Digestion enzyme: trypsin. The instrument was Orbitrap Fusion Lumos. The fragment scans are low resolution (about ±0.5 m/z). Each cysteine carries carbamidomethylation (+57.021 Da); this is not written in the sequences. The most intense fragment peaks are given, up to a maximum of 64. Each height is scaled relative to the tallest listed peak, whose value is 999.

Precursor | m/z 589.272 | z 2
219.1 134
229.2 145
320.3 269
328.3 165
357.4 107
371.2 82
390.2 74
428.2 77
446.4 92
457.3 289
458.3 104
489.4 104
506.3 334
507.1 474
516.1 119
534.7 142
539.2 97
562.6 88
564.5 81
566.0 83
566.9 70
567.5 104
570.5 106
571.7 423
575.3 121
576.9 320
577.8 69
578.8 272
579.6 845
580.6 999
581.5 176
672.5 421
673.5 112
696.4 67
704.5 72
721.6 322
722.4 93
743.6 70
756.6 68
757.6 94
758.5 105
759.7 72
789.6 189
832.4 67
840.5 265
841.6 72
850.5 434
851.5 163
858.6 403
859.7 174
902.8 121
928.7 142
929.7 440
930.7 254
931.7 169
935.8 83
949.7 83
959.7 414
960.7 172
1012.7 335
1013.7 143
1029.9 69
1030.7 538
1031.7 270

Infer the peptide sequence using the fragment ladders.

The precursor m/z of 589.272 at charge 2+ translates to a neutral mass of 1176.529 Da.

y-ion ladder, read starting at the C-terminus, from H2O plus a proton (19.018):
y2 219.1: +200.1 = maybe A + E, or L/I + S, or T + V; order not shown
y3 320.3: +101.2 = T
y4 506.3: +186.0 = W
y6 721.6: +215.3 = maybe K/Q + S, or N + T; order not shown
y7 850.5: +128.9 = E
y8 949.7: +99.2 = V
Going from the last y ion to the whole peptide (MH+): 227.8 = maybe D + L/I, or E + V, or M + P, or N + N; order not shown

The b series goes from the N-terminus, and its starting value is a proton (1.007):
b2 229.2: +228.2 = maybe D + L/I, or E + V, or M + P, or N + N; order not shown
b3 328.3: +99.1 = V
b4 457.3: +129.0 = E
b6 672.5: +215.2 = maybe K/Q + S, or N + T; order not shown
b7 858.6: +186.1 = W
b8 959.7: +101.1 = T
b9 1030.7: +71.0 = A
From the final b ion to the whole peptide (MH+ minus water): 128.8 = E

These steps get as far as [228.2]VE[215.2]WTAE, leaving the gaps open.

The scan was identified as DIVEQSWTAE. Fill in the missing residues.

228.2 = DI (calculated 228.111)
215.2 = QS (calculated 215.091)
Calculated mass 1176.530 Da; observed 1176.529 Da.

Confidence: 99%
Matched peaks: 219.1 is y2, 229.2 is b2, 320.3 is y3, 328.3 is b3, 457.3 is b4, 458.3 is b4 iso1, 506.3 is y4, 567.5 is b5-H2O, 575.3 is y5-H2O, 580.6 is p-H2O++, 672.5 is b6, 673.5 is b6 iso1, 704.5 is y6-NH3, 721.6 is y6, 722.4 is y6 iso1, 832.4 is y7-H2O, 840.5 is b7-H2O, 850.5 is y7, 851.5 is y7 iso1, 858.6 is b7, 859.7 is b7 iso1, 949.7 is y8, 959.7 is b8, 960.7 is b8 iso1, 1012.7 is b9-H2O, 1013.7 is b9-H2O iso1, 1030.7 is b9, 1031.7 is b9 iso1